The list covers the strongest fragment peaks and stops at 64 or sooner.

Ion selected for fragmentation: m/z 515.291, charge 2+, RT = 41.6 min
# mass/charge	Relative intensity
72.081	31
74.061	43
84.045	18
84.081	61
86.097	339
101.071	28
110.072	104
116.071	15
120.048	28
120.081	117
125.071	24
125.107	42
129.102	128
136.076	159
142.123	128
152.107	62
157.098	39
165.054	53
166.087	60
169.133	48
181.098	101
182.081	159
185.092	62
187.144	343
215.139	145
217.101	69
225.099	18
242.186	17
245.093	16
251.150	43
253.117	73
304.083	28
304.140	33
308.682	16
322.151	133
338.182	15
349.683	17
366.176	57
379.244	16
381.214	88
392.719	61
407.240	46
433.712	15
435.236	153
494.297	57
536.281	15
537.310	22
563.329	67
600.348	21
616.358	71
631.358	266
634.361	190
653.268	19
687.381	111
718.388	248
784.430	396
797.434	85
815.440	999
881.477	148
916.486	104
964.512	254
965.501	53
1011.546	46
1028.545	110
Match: LTPSHIKAY (confident)
Mods: none; Elemental formula: C48H76N12O13; Monoisotopic mass: 1028.5655 Da; Intensity explained: 59%; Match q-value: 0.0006; Species: Homo sapiens
Peaks accounted for: 74.061 [immonium T], 84.081 [immonium K-NH3], 86.097 [immonium L/I], 110.072 [immonium H], 136.076 [immonium Y], 157.098 [PS-CO internal], 182.081 [y1+], 185.092 [PS internal], 187.144 [a2+], 215.139 [b2+], 225.099 [SH internal], 242.186 [IK internal], 251.150 [HI internal], 253.117 [y2+], 304.140 [PSH-H2O internal], 322.151 [PSH internal], 338.182 [SHI internal], 379.244 [HIK internal], 381.214 [y3+], 435.236 [PSHI internal], 494.297 [y4+], 536.281 [b5+], 563.329 [PSHIK internal], 631.358 [y5+], 718.388 [y6+], 797.434 [y7-H2O+], 815.440 [y7+], 916.486 [y8+]

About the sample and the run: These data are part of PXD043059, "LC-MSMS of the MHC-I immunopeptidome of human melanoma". The sample analysed here came from Homo sapiens. Sample conditions: extract: MHC class I immunoprecipitated peptides. Sample preparation did not include digestion with a protease. Spectra were acquired on orbitrap.